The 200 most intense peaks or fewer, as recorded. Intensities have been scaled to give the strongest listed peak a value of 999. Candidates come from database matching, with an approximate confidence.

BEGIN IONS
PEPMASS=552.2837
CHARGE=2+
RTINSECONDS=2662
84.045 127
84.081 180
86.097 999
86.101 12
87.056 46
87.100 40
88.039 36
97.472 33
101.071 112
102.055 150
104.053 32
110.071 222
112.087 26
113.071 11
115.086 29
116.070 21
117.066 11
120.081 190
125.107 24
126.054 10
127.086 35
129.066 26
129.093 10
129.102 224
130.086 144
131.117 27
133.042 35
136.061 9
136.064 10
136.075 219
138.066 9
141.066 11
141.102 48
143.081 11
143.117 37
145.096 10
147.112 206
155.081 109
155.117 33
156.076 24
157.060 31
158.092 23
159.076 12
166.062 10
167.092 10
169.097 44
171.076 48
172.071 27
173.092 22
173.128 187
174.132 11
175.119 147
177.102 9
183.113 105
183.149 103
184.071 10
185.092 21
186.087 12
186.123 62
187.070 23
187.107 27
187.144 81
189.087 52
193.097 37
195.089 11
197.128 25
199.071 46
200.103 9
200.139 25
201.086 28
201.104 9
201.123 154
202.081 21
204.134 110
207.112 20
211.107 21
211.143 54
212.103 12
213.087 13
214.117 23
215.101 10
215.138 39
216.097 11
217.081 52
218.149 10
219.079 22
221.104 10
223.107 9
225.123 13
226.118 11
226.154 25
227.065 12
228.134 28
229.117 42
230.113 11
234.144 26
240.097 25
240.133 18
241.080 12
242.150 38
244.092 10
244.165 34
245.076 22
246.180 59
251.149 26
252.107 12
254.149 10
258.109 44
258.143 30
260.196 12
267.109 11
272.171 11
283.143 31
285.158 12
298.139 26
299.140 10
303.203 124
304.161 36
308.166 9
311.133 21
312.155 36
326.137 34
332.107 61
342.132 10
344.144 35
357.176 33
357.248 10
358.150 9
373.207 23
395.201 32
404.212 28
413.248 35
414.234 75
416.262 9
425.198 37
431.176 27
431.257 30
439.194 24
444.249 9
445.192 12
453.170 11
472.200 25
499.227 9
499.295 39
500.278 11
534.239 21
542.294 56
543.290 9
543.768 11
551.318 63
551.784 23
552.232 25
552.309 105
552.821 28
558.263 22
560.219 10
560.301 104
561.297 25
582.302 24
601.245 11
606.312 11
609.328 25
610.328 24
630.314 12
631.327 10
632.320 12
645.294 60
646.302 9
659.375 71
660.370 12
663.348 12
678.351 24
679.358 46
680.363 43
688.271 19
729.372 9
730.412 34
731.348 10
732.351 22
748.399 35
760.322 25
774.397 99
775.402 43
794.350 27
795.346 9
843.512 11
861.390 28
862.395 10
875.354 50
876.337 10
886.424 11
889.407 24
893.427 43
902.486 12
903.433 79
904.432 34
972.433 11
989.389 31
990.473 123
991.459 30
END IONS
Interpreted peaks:
| m/z | ion |
|---|---|
| 204.134 | y1 |
| 303.203 | y2 |
| 431.257 | y3 |
| 560.301 | y4 |
| 659.375 | y5 |
| 774.397 | y6 |
| 903.433 | y7 |
| 990.473 | y8 |
| 201.123 | b2 |
| 445.192 | b4 |
| 186.123 | y1-H2O |
| 187.107 | y1-NH3 |
| 413.248 | y3-H2O |
| 414.234 | y3-NH3 |
| 542.294 | y4-H2O |
| 886.424 | y7-NH3 |
| 183.113 | b2-H2O |
| 312.155 | b3-H2O |
| 173.128 | a2 |
| 543.768 | parent-NH3++ |
| 326.137 | int. EDV-H2O |
| 332.107 | int. SED |
| 344.144 | int. EDV |
| 357.176 | int. VEQ |
| 431.176 | int. SEDV |
| 472.200 | int. DVEQ |
| 84.045 | immonium E-H2O |
| 86.097 | immonium L/I |
| 88.039 | immonium D |
| 101.071 | immonium Q |
| 102.055 | immonium E |
| 87.100 | immonium L/I 13C |
| 174.132 | a2 13C |
| 775.402 | y6 13C |
| 904.432 | y7 13C |
ID: LSEDVEQVK[+57.0215]
How sure: likely, 65%

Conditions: Taxonomy: Mus musculus. Experimental condition: genotype: wild type. The sample was digested using trypsin. Precursors were fragmented using HCD; instrument: Q Exactive Plus.